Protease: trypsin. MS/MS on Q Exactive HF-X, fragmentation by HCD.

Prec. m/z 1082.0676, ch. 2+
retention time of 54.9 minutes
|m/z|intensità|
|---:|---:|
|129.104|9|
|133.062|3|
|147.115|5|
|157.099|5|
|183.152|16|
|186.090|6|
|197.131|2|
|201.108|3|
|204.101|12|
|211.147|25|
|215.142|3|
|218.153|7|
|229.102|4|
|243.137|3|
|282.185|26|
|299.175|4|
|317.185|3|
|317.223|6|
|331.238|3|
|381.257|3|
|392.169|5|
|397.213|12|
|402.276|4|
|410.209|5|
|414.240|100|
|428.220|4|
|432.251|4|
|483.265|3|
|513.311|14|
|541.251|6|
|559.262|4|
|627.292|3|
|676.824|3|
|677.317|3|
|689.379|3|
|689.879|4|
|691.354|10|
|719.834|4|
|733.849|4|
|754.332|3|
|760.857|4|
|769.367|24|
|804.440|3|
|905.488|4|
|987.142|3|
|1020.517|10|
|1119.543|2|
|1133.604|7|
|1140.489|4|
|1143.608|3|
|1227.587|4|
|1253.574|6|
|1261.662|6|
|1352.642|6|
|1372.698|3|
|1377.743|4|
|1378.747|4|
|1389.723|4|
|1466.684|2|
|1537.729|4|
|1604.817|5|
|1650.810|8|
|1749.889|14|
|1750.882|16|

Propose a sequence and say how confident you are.
VEGMEAHGNSQIVNAIVPLAN
Certainty: secure, 99%

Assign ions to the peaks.
| m/z | ion |
|---|---|
| 133.062 | y1 |
| 183.152 | internal-PL-CO |
| 186.090 | y2-H2O |
| 197.131 | internal-VP |
| 204.101 | y2 |
| 211.147 | internal-PL |
| 282.185 | internal-PLA |
| 299.175 | y3-H2O |
| 317.185 | y3 |
| 381.257 | internal-AIVP |
| 397.213 | y4-NH3 |
| 414.240 | y4 |
| 513.311 | y5 |
| 627.292 | b12++ |
| 676.824 | b13++ |
| 733.849 | b14++ |
| 754.332 | b7 |
| 760.857 | b15-NH3++ |
| 769.367 | b15++ |
| 1140.489 | b11 |
| 1253.574 | b12 |
| 1352.642 | b13 |
| 1466.684 | b14 |
| 1537.729 | b15 |
| 1650.810 | b16 |
| 1749.889 | b17 |
| 1750.882 | b17 13C |